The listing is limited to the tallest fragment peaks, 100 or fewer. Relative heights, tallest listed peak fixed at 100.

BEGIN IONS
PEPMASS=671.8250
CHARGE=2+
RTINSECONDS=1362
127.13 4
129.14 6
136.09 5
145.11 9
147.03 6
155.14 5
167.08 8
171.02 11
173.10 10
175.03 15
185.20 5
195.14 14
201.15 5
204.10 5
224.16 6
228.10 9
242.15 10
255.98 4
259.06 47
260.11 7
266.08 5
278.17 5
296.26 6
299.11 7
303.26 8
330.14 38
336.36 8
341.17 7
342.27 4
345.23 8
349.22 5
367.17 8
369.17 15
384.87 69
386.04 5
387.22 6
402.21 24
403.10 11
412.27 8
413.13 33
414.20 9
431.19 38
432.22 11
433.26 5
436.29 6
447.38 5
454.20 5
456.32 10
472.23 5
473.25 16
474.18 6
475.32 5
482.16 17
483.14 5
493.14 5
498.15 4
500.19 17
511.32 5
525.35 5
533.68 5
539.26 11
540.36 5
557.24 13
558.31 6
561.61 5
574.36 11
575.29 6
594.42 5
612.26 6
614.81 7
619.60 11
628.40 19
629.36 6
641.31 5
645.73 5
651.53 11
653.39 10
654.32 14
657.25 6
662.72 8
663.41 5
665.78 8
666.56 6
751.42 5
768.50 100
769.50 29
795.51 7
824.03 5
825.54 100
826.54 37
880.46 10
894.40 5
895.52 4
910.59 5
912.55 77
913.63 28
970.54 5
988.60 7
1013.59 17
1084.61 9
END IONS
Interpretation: (-17.03)-QM(+15.99)ATSGPPTAGGLR (very high, 99%)
Mods: cyclisation to pyroglutamate on the N-terminus and oxidation on M2
Chemical formula: C55H91N17O20S
Theoretical neutral mass: 1341.6347 Da
Precursor mass error: +0.6 ppm
Intensity explained: 62%
Bond coverage: 10 of 13
Species: Mus musculus
Precursor neutral mass: 1341.635 Da
Order taken from the database: Q1-M2, G12-L13
Interpreted peaks: {"y9": 825.54, "y8": 768.50, "y10": 912.55, "y8++": 384.87, "b2": 259.06, "b3": 330.14, "b4": 431.19, "y9 M+1": 826.54, "b4-H2O": 413.13, "y8 M+1": 769.50, "y10 M+1": 913.63, "y4": 402.21, "b5-H2O": 500.19, "y11": 1013.59, "y5": 473.25, "y1": 175.03, "b7-H2O": 654.32, "b6-H2O": 557.24, "y6": 574.36, "b4 M+1": 432.22, "y7-H2O": 653.39, "y5-NH3": 456.32, "b2-NH3": 242.15, "y12": 1084.61, "p-H2O++": 662.72, "y3": 345.23, "y5 M+1": 474.18, "b6": 575.29}

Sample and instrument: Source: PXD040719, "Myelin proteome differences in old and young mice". Organism of origin: Mus musculus. Experimental condition: strain: C57BL/6J; material: sciatic nerve myelin fraction (pooled nerves); extract: myelin isolated by sucrose gradient ultracentrifugation. Protein cleavage by trypsin. The fragmentation method was HCD, and the measurements were made on Orbitrap Fusion Lumos. Fragment tolerance: 0.5 m/z.